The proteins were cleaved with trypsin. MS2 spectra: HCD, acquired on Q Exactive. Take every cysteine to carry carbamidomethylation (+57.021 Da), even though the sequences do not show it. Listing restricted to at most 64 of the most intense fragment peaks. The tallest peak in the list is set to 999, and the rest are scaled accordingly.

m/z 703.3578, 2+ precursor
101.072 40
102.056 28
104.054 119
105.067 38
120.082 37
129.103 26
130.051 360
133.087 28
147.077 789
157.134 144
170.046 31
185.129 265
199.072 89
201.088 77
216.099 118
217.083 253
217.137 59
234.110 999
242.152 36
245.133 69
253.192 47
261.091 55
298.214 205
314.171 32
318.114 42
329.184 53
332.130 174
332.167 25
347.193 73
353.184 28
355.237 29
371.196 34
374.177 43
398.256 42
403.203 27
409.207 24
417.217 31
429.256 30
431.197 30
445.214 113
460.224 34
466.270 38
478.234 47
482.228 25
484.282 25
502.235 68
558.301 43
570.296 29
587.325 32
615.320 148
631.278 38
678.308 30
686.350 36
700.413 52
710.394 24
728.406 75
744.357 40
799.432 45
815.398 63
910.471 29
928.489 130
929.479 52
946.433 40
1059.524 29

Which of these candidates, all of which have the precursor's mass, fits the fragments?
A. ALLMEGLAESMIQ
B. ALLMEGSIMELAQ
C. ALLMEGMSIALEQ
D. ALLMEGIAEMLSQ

D; ALLMEGIAEMLSQ.

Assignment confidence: 0.99
Interpreted peaks: 101.07 [immonium Q]; 102.06 [immonium E]; 104.05 [immonium M]; 130.05 [y(1)-NH3]; 147.08 [y(1)]; 157.13 [a(2)]; 185.13 [b(2)]; 201.09 [int(AE)]; 216.10 [y(2)-H2O]; 217.08 [y(2)-NH3]; 217.14 [int(LM-CO)]; 234.11 [y(2)]; 242.15 [int(GIA)]; 245.13 [int(LM)]; 261.09 [int(ME)]; 298.21 [b(3)]; 314.17 [int(IAE)]; 318.11 [int(MEG)]; 329.18 [y(3)-H2O]; 332.13 [int(AEM)]; 332.17 [int(MLS)]; 347.19 [y(3)]; 371.20 [int(EGIA)]; 374.18 [int(LME)]; 429.26 [b(4)]; 431.20 [int(LMEG)]; 445.21 [int(IAEM)]; 460.22 [y(4)-H2O]; 478.23 [y(4)]; 558.30 [b(5)]; 587.33 [a(6)]; 615.32 [b(6)]; 678.31 [y(6)]; 700.41 [a(7)]; 710.39 [b(7)-H2O]; 728.41 [b(7)]; 799.43 [b(8)]; 910.47 [b(9)-H2O]; 928.49 [b(9)]; 1059.52 [b(10)]